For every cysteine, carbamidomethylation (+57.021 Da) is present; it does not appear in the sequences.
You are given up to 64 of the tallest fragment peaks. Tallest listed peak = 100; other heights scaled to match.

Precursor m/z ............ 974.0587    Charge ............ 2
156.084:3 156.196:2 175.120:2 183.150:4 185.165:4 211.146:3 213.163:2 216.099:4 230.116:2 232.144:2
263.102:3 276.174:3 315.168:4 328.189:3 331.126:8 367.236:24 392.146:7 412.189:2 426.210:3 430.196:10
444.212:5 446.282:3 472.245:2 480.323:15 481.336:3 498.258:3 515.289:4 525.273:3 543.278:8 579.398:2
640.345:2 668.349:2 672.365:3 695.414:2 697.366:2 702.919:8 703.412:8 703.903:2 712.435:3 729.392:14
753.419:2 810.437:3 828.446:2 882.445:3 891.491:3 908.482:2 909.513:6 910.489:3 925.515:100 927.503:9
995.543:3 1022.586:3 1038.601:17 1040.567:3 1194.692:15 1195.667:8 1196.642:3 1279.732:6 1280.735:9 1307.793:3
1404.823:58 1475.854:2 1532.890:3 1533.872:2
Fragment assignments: 175.120 [y1 +R], 232.144 [y2 +G], 446.282 [y4 +TL], 672.365 [y6 +PE], 729.392 [y7 +G], 828.446 [y8 +V], 925.515 [y9 +P], 1038.601 [y10 +I], 1194.692 [y11 +K(+27.99)], 1307.793 [y12 +I], 1404.823 [y13 +P], 702.919 [y13 2+], 1475.854 [y14 +A], 1532.890 [y15 +G], 213.163 [b2 +VL], 328.189 [b3 +D], 472.245 [b5 +SG], 543.278 [b6 +A], 640.345 [b7 +P], 753.419 [b8 +I], 909.513 [b9 +K(+27.99)], 1022.586 [b10 +I], 810.437 [y8-H2O], 908.482 [y9-NH3], 525.273 [b6-H2O], 891.491 [b9-H2O], 185.165 [a2], 515.289 [a6], 183.150 [PI-CO internal], 211.146 [PI internal], 216.099 [SGA internal], 331.126 [DSGA internal], 367.236 [PIK(+27.99) internal], 480.323 [PIK(+27.99)I internal], 498.258 [PETLG internal]
Suggested sequence: VLDSGAPIK(+27.99)IPVGPETLGR [good, 90%]
Error: +9.8 ppm
Share of listed intensity explained: 74%
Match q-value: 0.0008
Species: Homo sapiens

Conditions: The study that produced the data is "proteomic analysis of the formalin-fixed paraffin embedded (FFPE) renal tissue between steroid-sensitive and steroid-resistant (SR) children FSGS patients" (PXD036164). Taxonomy: Homo sapiens. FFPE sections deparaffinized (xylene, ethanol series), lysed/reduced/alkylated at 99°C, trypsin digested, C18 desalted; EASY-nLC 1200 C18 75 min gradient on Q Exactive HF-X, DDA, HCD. Conditions of this sample: material: kidney biopsy, formalin-fixed paraffin-embedded; clinical group: focal segmental glomerulosclerosis (children). Proteins were cut into peptides with trypsin. The spectra were recorded with HCD fragmentation.